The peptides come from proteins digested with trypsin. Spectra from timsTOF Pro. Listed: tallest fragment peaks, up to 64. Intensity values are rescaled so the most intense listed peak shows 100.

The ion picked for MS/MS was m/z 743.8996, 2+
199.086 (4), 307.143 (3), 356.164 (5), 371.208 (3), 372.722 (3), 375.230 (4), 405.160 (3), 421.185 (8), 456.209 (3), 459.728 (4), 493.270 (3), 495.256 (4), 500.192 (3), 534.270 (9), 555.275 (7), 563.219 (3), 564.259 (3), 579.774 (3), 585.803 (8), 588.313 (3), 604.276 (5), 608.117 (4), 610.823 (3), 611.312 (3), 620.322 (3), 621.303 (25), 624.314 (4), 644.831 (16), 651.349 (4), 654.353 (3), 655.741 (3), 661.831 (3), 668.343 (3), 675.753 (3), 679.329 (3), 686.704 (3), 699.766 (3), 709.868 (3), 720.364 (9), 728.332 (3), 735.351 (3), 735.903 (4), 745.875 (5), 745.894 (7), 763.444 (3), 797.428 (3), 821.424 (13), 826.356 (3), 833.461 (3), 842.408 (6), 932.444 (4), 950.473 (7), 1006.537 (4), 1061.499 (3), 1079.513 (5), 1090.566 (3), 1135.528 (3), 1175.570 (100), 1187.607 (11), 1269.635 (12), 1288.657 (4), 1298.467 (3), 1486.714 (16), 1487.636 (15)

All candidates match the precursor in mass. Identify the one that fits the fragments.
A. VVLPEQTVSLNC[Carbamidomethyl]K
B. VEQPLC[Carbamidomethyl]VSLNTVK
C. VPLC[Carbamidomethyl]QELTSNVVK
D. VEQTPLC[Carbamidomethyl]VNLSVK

Selected: A, VVLPEQTVSLNC[Carbamidomethyl]K.

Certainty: near certain, 98%
Labelled peaks: 307.143: y2 | 421.185: y3 | 456.209: int. PEQT | 534.270: y4 | 555.275: int. PEQTV | 579.774: y10-NH3++ | 604.276: y5-NH3 | 621.303: y5 | 644.831: y11++ | 720.364: y6 | 821.424: y7 | 932.444: y8-NH3 | 1061.499: y9-NH3 | 1175.570: y10 | 1288.657: y11